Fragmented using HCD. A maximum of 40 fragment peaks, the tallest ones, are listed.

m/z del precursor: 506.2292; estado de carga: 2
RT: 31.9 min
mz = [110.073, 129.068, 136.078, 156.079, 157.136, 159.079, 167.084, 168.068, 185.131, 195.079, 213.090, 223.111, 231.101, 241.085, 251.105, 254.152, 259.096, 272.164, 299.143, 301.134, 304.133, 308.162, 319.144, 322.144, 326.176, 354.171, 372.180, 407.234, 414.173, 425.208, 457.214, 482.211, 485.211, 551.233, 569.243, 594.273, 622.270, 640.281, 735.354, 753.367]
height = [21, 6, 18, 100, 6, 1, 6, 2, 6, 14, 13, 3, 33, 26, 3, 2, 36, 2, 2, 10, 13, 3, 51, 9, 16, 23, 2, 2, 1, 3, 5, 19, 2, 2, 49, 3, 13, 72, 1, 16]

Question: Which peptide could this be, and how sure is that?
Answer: EEIASYYH (confident)

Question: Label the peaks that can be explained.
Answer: 110.073 -> H immonium | 136.078 -> Y immonium | 156.079 -> y1 | 157.136 -> int IA-CO | 159.079 -> int AS | 185.131 -> int IA | 223.111 -> int SY-CO | 231.101 -> a2 | 241.085 -> b2-H2O | 251.105 -> int SY | 254.152 -> int IAS-H2O | 259.096 -> b2 | 272.164 -> int IAS | 301.134 -> y2-H2O | 304.133 -> int ASY-H2O | 319.144 -> y2 | 322.144 -> int ASY | 354.171 -> b3-H2O | 372.180 -> b3 | 414.173 -> int SYY | 425.208 -> b4-H2O | 482.211 -> y3 | 485.211 -> int ASYY | 551.233 -> y4-H2O | 569.243 -> y4 | 622.270 -> y5-H2O | 640.281 -> y5 | 735.354 -> y6-H2O | 753.367 -> y6